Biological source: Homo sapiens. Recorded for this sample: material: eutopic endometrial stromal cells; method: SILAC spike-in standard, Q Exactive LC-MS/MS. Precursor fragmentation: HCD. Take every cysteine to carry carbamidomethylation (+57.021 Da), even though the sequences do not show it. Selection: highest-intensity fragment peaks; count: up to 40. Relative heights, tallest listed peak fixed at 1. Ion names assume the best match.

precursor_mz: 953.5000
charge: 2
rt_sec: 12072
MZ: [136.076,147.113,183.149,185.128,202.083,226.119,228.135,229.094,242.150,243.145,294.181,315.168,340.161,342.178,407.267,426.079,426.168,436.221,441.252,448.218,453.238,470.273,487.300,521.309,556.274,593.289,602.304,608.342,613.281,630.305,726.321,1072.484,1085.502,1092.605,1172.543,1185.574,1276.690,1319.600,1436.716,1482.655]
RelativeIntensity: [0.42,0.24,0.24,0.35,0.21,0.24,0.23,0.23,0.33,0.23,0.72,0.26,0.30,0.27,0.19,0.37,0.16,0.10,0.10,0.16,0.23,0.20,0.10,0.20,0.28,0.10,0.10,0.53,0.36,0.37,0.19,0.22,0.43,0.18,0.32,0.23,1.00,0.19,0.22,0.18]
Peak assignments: 147.113 [y1 +K]; 294.181 [y2 +F]; 407.267 [y3 +L]; 521.309 [y4 +N]; 608.342 [y5 +S]; 1092.605 [y10]; 1276.690 [y12 +PS]; 1436.716 [y13 +C]; 243.145 [b2 +KN]; 470.273 [b4 +NL]; 630.305 [b5 +C]; 1072.484 [b10]; 1185.574 [b11 +I]; 593.289 [b11++]; 226.119 [b2-NH3]; 340.161 [b3-NH3]; 613.281 [b5-NH3]; 202.083 [internal-SN]; 228.135 [internal-NL]; 229.094 [internal-NN]; 315.168 [internal-SNI]; 342.178 [internal-NNL]; 556.274 [internal-PSGSNI]
ID: KNNLCPSGSNIISNLFK
Est. probability: 0.99
Mods: only the fixed ones | Precursor mass error: +4.0 ppm | Explained intensity: 64% | Precursor neutral mass: 1904.985 Da | Order not fixed by the main ion series: K1-N2, N3-L4, P6-S7, G8-N10